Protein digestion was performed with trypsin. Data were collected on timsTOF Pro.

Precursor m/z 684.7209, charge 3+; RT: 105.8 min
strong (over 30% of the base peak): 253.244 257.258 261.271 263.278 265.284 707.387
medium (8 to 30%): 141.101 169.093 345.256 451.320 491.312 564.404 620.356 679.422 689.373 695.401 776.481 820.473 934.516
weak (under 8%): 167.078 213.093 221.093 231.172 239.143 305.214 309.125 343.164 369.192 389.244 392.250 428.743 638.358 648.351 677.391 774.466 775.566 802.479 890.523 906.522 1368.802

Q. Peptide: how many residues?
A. 13 residues long.

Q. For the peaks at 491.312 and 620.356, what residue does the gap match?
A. The two peaks differ by 129.044; this matches glutamate (E), residue mass 129.043.

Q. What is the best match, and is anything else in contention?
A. [TMTpro]-SVESINVENPDLK[TMTpro]
Probability correct: 99%

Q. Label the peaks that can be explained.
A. b4 707.387; y4 776.481; b6 934.516; b5 820.473; b3 620.356; b4-H2O 689.373; y3 679.422; y2 564.404; y1 451.320; b2 491.312; y5 890.523; b1 392.250; intact tag 305.214; a6 906.522

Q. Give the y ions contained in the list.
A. y1, y2, y3, y4 and y5.

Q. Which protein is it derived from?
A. protein acetyllysine N-acetyltransferase (Sirt1, A0A9J7F9I1), residues 588 to 600; number of other genes with the same peptide: 4.